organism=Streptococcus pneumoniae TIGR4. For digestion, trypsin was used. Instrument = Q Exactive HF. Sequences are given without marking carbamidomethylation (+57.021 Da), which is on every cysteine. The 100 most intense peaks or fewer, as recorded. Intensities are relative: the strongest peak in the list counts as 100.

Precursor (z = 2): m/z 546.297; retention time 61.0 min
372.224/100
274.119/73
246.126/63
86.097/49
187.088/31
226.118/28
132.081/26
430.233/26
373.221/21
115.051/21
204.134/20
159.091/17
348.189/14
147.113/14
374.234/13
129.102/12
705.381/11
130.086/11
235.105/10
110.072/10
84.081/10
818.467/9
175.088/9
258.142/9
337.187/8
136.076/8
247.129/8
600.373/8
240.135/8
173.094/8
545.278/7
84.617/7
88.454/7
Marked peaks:
ion	m/z
y1	147.113
y3	372.224
b2	274.119
y1-H2O	129.102
y1-NH3	130.086
y2-NH3	258.142
a2	246.126
int(PQ)	226.118
int(IAY)	348.189
immonium K-NH3	84.081
immonium L/I	86.097
immonium Y	136.076
immonium W	159.091
a2 M+1	247.129
Best candidate: SWIAYVPQK
Confidence in the match: near certain
PTMs: none | Formula: C53H78N12O13 | Bond coverage: 3 of 8 | Protein match: ABC transporter, ATP-binding/permease protein (SP_1358, A0A0H2UQR4) | Residues: 407-415 | Organism: Streptococcus pneumoniae | Order taken from the database: S1-W2, I3-V6, P7-Q8